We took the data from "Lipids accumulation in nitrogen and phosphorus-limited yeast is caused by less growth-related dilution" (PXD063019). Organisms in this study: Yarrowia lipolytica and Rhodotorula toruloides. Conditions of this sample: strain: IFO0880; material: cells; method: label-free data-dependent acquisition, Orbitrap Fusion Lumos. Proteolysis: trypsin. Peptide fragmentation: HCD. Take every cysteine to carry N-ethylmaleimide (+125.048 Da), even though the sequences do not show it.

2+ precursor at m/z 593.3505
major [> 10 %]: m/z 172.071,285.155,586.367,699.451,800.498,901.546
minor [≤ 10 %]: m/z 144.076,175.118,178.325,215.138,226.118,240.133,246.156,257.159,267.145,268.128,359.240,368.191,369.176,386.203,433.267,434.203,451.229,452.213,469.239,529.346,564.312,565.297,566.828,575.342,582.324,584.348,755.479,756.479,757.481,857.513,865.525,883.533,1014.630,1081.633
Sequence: NGITTLGGLIAR - 99%
PTMs: none
Theoretical neutral mass: 1184.6877 Da
Share of listed intensity explained: 88%
Backbone bonds with an ion: 9 of 11
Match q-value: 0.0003
Residues whose order the peaks leave open: N1-G2, G8-L9
Ion assignments: a2+ (144.08); b2+ (172.07); y1+ (175.12); internal IT (215.14); y2+ (246.16); a3+ (257.16); b3-H2O+ (267.15); b3-NH3+ (268.13); b3+ (285.16); y3+ (359.24); b4-H2O+ (368.19); b4-NH3+ (369.18); b4+ (386.20); b5-H2O+ (469.24); y5+ (529.35); b6-H2O+ (582.32); precursor-H2O++ (584.35); y6+ (586.37); y7+ (699.45); y8+ (800.50); y9-H2O+ (883.53); y9+ (901.55); y10+ (1014.63)